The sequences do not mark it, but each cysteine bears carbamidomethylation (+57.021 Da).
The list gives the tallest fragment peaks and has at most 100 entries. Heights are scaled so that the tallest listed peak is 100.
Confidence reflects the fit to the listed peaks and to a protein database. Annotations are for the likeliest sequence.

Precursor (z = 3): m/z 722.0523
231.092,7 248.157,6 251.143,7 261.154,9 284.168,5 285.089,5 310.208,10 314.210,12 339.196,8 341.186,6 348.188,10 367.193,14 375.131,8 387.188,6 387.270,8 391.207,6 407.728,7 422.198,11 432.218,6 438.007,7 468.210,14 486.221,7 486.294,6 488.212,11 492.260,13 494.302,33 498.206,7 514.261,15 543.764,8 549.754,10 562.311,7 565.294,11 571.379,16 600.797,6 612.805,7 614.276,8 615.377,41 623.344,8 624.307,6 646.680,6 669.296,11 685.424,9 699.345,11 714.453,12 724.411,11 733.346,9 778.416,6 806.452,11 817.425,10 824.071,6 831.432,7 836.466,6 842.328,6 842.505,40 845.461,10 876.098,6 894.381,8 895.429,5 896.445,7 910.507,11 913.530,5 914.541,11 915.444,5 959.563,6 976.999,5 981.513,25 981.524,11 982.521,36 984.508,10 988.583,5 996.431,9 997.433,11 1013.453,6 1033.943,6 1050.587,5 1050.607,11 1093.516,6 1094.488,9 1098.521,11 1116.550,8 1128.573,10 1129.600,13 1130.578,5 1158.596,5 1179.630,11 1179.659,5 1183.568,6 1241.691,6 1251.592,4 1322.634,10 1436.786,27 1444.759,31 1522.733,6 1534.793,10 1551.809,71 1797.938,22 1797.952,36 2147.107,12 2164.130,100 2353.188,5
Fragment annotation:
mz,ion
387.270,y3 +LVR
615.377,y5 +VE
714.453,y6 +V
842.505,y7 +Q
913.530,y8 +A
1050.607,y9 +H
1179.659,y10 +E
1436.786,y12 +KE
1551.809,y13 +D
1797.952,y15 +FV
367.193,b4
514.261,b5 +F
1251.592,b11
1322.634,b12 +A
1534.793,y13-17
817.425,y14-17^2
2164.130,prec
387.188,int. KEE
Leading candidate: IN(-17.03)GVFVDKEEHAQVVELVR (70%) or something unlisted (30%)

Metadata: Sampled organism(s): Mus musculus. Sample conditions: material: sperm from caudal epididymis; time: 8 weeks old; multiplexed genotypes: Tmem232 knockout and wild type. Peptides were produced with trypsin as the protease. Spectrometer: timsTOF Pro. Fragment peaks have been charge-reduced to 1+ wherever their charge could be determined.